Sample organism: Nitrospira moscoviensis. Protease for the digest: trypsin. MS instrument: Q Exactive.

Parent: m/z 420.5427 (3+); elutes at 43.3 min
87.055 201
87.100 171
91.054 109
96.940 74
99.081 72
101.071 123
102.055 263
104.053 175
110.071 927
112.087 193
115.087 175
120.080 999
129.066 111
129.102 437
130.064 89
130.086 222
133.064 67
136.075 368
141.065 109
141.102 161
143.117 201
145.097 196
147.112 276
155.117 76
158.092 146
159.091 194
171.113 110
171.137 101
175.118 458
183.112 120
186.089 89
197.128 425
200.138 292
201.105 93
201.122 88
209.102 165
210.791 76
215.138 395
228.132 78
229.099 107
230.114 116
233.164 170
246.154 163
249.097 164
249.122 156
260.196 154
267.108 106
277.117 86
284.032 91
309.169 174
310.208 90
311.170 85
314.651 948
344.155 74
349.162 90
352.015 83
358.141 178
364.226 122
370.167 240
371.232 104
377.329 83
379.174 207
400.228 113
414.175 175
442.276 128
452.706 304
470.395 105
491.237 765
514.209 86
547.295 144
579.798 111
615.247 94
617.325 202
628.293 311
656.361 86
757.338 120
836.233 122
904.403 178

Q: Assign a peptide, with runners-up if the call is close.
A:
#1 ELIFEHAGGMR (very strong, 99%)

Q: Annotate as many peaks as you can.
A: int AG-CO 101.071; a1 102.055; imm. M 104.053; imm. H 110.071; imm. R-NH3 112.087; imm. F 120.080; int AG 129.066; y1-NH3 158.092; y1 175.118; int HA 209.102; a2 215.138; int EH-H2O 249.097; int FE-CO 249.122; int EH 267.108; int FE 277.117; y6²⁺ 314.651; y7-H2O²⁺ 370.167; y7²⁺ 379.174; int FEH 414.175; y8²⁺ 452.706; y5 491.237; y6 628.293; y7 757.338; y8 904.403

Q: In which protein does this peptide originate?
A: NADH-quinone oxidoreductase subunit F (nuoF, A0A0K2G7R9), residues 267 to 277.

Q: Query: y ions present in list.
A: y1, y5, y6, y7 and y8.

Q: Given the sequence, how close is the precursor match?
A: The deviation from the calculated m/z of 420.5449 is -5.2 ppm.